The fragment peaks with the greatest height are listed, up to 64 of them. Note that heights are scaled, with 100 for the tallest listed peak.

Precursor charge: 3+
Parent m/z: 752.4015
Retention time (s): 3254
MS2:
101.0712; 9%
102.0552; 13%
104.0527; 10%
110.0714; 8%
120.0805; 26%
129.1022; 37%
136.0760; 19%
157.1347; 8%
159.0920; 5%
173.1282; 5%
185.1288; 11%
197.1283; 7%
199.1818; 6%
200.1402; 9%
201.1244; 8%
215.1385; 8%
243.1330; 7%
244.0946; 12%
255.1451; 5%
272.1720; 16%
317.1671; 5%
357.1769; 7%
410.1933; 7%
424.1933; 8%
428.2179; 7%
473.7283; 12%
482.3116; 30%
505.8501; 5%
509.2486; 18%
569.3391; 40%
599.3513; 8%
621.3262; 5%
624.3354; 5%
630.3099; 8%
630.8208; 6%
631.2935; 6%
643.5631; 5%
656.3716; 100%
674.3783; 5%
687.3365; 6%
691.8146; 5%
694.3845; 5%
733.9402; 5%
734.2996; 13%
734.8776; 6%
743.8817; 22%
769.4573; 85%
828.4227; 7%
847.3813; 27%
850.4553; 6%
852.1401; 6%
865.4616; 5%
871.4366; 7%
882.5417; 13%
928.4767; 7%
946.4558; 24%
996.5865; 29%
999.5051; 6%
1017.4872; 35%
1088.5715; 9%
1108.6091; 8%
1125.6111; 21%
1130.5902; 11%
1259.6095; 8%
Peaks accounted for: 101.0712 Q immonium; 102.0552 E immonium; 104.0527 M immonium; 157.1347 int AL-CO; 173.1282 int LS-CO; 185.1288 int AL; 200.1402 int KA; 201.1244 int LS; 215.1385 int LE-CO; 243.1330 int LE; 244.0946 int DQ; 255.1451 y2-NH3; 272.1720 y2; 317.1671 b3; 357.1769 int LEN; 424.1933 b8(2+); 428.2179 int ALEN; 473.7283 b9(2+); 482.3116 y4; 509.2486 b10(2+); 569.3391 y5; 630.3099 b12(2+); 631.2935 b6; 656.3716 y6; 687.3365 b13(2+); 734.2996 b7; 734.8776 b14-H2O(2+); 743.8817 b14(2+); 769.4573 y7; 847.3813 b8; 882.5417 y8; 946.4558 b9; 996.5865 y9; 1017.4872 b10; 1108.6091 y10-NH3; 1125.6111 y10; 1130.5902 b11; 1259.6095 b12
Call: MGKADQCIVALENLLSSPLPR (99%)
Modifications: none; Error: +0.6 ppm; Bond coverage: 14 of 20; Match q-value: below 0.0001; Taxon: Akkermansia muciniphila; Order taken from the database: M1-K3, A4-Q6, P18-L19, P20-R21

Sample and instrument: Species: Akkermansia muciniphila ATCC BAA-835. The sample: strain: MucT (ATCC BAA-835); material: cells; medium: basal medium; treatment: vehicle control; time: 12 h. Proteolysis: trypsin. The instrument was Orbitrap Exploris 480, and the fragmentation method was HCD.